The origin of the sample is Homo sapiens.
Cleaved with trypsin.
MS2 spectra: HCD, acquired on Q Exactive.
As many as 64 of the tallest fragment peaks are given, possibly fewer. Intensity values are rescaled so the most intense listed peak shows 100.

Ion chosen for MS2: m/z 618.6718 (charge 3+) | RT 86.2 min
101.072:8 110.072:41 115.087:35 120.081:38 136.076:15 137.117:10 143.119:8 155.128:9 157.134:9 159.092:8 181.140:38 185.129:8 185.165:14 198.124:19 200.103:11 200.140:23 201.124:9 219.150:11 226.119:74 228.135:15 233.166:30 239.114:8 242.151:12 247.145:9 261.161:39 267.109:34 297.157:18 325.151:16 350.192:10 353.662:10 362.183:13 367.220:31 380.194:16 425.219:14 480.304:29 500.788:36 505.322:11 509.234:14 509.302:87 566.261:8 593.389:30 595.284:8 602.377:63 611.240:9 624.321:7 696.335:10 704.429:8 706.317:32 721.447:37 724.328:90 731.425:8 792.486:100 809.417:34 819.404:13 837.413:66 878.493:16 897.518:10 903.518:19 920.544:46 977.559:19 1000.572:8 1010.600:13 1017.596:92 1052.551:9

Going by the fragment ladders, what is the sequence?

Neutral mass 1852.994 Da (precursor m/z 618.6718, 3+).

y ladder as read from the C-terminus, with water plus a proton (19.018) as the base:
y1 181.140: +162.122 = R(+6.02)
y2 367.220: +186.080 = W
y3 480.304: +113.084 = L/I
y4 593.389: +113.085 = L/I
y5 721.447: +128.058 = Q
y6 792.486: +71.039 = A
y7 920.544: +128.058 = Q
y8 1017.596: +97.052 = P
MH+ - last y ion: 836.40 = a gap (residues unknown)

b-ion ladder, read starting at the N-terminus, from a single proton (1.007):
b2 267.109: +266.102 = a gap, perhaps E + H
b3 380.194: +113.085 = L/I
b4 509.234: +129.040 = E
b5 566.261: +57.027 = G
b7 724.328: +158.067 = a gap, perhaps A + S, or G + T
b8 837.413: +113.085 = L/I

The steps fix [266.102 Da]LEG[158.067 Da]LPQAQLLWR(+6.02), where a mass stands for residues that they leave open. I and L are not distinguished.

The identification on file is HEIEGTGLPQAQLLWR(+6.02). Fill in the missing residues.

266.102 Da is HE, whose residues add up to 266.102.
158.067 Da is TG, whose residues add up to 158.069.
Total: 1852.989 Da calculated, 1852.994 Da from the precursor.

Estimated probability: 99%
Annotation: 101.072 imm(Q); 110.072 imm(H); 159.092 imm(W); 181.140 y1; 198.124 int(PQ-28); 200.103 int(QA); 226.119 int(PQ); 239.114 a2; 242.151 int(QL); 267.109 b2; 297.157 int(PQA); 325.151 b6-18^2; 350.192 y2-17; 353.662 b7-18^2; 362.183 b3-18; 367.220 y2; 380.194 b3; 425.219 int(PQAQ); 480.304 y3; 500.788 y8-17^2; 509.234 b4; 509.302 y8^2; 566.261 b5; 593.389 y4; 696.335 a7; 706.317 b7-18; 721.447 y5; 724.328 b7; 792.486 y6; 809.417 a8; 819.404 b8-18; 837.413 b8; 903.518 y7-17; 920.544 y7; 1000.572 y8-17; 1017.596 y8